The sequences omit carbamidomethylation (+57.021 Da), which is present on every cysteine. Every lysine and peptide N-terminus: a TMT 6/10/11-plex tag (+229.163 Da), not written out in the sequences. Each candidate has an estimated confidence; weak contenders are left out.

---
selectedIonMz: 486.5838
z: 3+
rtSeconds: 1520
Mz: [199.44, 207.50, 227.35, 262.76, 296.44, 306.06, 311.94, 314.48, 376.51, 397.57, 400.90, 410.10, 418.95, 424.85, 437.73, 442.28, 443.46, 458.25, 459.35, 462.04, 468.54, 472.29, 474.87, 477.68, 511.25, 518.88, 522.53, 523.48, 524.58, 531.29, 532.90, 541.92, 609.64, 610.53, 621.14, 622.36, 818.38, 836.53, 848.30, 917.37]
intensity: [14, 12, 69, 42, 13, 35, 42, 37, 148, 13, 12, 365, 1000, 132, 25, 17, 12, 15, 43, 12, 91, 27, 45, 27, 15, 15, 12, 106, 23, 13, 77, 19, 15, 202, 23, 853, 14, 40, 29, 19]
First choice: S[Phospho]PQPESFK (0.99)
Mods: phosphorylation on S1
Chemical formula: C57[13C]8H103N12[15N]2O21P
Calculated mass: 1456.7369 Da
Cleavages seen: 4 of 7
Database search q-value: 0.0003
Organism: Homo sapiens
Neutral mass: 1456.730 Da
Order not shown by the fragments: S1-Q3, P4-E5
Ion assignments:
y3++	306.06
y1	376.51
y5-H2O++	410.10
y5++	418.95
b5++	424.85
b6-H2O++	459.35
b6++	468.54
y2	523.48
y2 isotope	524.58
b7-H2O++	532.90
y3	610.53
b3	622.36
y5	836.53
b5	848.30

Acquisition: Sample from Homo sapiens. Peptides were generated by digestion with trypsin. The instrument was Orbitrap Fusion Lumos, and the fragmentation method was CID. Fragments were measured at unit resolution, so match them within 0.5 m/z.